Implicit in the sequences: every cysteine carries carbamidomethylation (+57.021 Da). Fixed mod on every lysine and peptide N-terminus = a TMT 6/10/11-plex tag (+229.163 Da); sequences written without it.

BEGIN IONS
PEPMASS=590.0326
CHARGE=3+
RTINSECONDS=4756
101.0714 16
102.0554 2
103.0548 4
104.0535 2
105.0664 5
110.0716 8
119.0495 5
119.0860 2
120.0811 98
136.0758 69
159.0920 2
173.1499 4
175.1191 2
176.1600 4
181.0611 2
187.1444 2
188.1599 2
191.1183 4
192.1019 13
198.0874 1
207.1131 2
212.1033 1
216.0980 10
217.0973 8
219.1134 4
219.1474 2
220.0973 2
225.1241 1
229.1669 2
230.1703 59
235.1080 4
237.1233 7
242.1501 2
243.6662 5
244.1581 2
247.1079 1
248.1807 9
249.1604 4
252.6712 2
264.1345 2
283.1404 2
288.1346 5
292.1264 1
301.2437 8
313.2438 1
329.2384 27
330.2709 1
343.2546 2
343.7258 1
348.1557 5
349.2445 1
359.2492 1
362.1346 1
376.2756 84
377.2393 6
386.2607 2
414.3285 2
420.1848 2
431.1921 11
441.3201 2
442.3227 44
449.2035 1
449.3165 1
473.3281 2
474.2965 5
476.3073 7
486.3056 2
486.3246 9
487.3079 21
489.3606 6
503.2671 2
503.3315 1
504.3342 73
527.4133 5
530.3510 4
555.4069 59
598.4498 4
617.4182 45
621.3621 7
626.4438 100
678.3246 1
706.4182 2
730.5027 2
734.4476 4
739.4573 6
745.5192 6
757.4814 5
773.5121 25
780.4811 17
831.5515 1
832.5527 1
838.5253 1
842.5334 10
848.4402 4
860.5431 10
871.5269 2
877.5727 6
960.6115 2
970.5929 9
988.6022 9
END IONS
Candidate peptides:
  VLIAFSQYLQK: confident, 99%
Mods: only the fixed ones
Mass error: +3.4 ppm
Share of listed intensity explained: 80%
Backbone bonds with an ion: 10 of 10
Protein match: Albumin (Alb, P07724)
Position in protein: 47-57
Measured neutral mass: 1767.076 Da
Cleavage: one end was not made by the enzyme
Fragment ions:
- 626.4438: b4+
- 120.0811: immonium F
- 376.2756: y1+
- 504.3342: y2+
- 136.0758: immonium Y
- 230.1703: tag ion
- 555.4069: b3+
- 617.4182: y3+
- 442.3227: b2+
- 329.2384: b1+
- 773.5121: b5+
- 487.3079: y2-NH3+
- 780.4811: y4+
- 101.0714: immonium Q
- 860.5431: b6+
- 216.0980: int(SQ)
- 842.5334: b6-H2O+
- 988.6022: b7+
- 486.3246: y2-H2O+
- 970.5929: b7-H2O+
- 301.2437: a1+
- 217.0973: int(FS-H2O)
- 745.5192: a5+
- 527.4133: a3+
- 235.1080: int(FS)
- 191.1183: int(AF-CO)
- 219.1134: int(AF)
- 598.4498: a4+
- 414.3285: a2+
- 264.1345: int(QY-CO)
- 207.1131: int(FS-CO)
- 242.1501: int(LQ)
- 244.1581: y2-NH3++
- 960.6115: a7+
- 252.6712: y2++
- 198.0874: int(SQ-H2O)
- 832.5527: a6+
- 359.2492: y1-NH3+
- 292.1264: int(QY)

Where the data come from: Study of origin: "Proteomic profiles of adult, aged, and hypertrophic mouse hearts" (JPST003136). Species: Mus musculus. Left ventricles homogenized and sonicated, trypsin digested, TMT 10-plex labelled, high-pH reversed-phase fractionated; nanoLC on Easy-nLC, 120 min gradient, Q-Exactive HF DDA top 15. Sample conditions: strain: C57BL/6J; material: heart left ventricle. Proteolysis: trypsin. Method used for fragmentation: HCD.